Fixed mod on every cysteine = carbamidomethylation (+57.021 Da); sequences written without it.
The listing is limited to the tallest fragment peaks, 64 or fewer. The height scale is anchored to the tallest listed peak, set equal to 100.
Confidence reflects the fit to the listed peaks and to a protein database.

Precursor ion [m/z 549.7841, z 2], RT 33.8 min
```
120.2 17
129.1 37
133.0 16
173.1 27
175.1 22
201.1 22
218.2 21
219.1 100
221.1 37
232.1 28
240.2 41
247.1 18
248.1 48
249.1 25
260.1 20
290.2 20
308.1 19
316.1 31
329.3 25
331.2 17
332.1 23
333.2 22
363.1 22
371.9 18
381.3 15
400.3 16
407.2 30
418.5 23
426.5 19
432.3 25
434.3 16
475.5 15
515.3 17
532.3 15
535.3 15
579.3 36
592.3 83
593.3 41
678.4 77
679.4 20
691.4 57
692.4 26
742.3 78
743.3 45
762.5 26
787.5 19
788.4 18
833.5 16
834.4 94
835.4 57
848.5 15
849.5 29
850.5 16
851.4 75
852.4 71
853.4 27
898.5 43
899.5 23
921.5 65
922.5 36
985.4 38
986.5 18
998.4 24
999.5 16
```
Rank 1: LSGVYM[Oxidation]VSAR
Certainty: firm, 99%
Mods: oxidation on M6 | Theoretical neutral mass: 1097.5539 Da | Bonds covered: 6 of 9 | Measured neutral mass: 1097.554 Da | Residues the ladder does not order: G3-V4, V7-A9
What each peak is:
- 173.1: a2
- 175.1: y1
- 201.1: b2
- 240.2: b3-H2O
- 290.2: y5++
- 329.3: a4
- 371.9: y6++
- 432.3: y4
- 579.3: y5
- 742.3: y6
- 743.3: y6 M+1
- 898.5: y8
- 899.5: y8 M+1
- 985.4: y9
- 986.5: y9 M+1

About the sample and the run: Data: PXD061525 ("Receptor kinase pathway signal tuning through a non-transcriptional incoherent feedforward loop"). Source species: Arabidopsis thaliana. The sample: treatment: CLE45 peptide; material: roots; dose: 20 nM; time: 3 h treatment; extract: anti-GFP immunoprecipitate, gel lane 15-250 kDa. The peptides come from proteins digested with trypsin. The data come from Orbitrap Fusion. Expect fragment mass errors of up to 0.5 m/z.